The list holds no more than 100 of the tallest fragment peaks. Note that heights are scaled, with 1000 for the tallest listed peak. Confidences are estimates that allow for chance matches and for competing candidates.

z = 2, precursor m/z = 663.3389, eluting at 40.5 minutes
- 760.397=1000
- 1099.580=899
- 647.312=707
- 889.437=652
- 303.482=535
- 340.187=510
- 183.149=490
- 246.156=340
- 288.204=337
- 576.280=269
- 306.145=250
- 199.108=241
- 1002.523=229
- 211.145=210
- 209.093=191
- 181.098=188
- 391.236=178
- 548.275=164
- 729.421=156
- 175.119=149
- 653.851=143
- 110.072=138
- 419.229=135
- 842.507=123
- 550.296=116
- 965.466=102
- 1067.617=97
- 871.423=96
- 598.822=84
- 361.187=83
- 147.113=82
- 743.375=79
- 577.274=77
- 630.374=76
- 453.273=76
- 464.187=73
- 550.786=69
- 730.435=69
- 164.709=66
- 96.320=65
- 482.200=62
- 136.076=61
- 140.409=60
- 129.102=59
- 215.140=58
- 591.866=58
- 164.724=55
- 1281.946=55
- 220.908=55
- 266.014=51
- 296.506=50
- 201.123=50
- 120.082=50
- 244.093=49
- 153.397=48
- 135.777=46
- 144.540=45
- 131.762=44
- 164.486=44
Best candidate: EPPLELANTDAR
Confidence: secure
Mods: none; Monoisotopic mass: 1324.6623 Da; Mass error: +0.7 ppm; Matched intensity: 66%; Bond coverage: 10 of 11; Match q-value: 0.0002; Observed mass: 1324.663 Da; Residues whose order the peaks leave open: N8-T9
Assigned peaks: y1 at 175.119 | internal PL-CO at 183.149 | a2 at 199.108 | b2-H2O at 209.093 | internal PL at 211.145 | y2 at 246.156 | b3-H2O at 306.145 | internal PLE at 340.187 | y3 at 361.187 | b4-H2O at 419.229 | internal PLEL at 453.273 | b5-H2O at 548.275 | y10^2 at 550.296 | y5 at 576.280 | y11^2 at 598.822 | y6 at 647.312 | y7-NH3 at 743.375 | y7 at 760.397 | y8-H2O at 871.423 | y8 at 889.437 | y9 at 1002.523 | y10 at 1099.580

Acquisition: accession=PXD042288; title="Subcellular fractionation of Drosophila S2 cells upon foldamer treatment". Derived from Drosophila melanogaster. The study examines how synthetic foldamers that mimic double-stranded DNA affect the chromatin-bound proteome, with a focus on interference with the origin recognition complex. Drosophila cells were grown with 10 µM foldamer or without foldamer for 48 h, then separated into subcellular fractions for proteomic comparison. Sample details: material: cultured cells; medium: Schneider's Drosophila medium; time: 48 h. Peptides were produced with trypsin as the protease. Fragmentation by HCD; spectra measured on Q Exactive HF.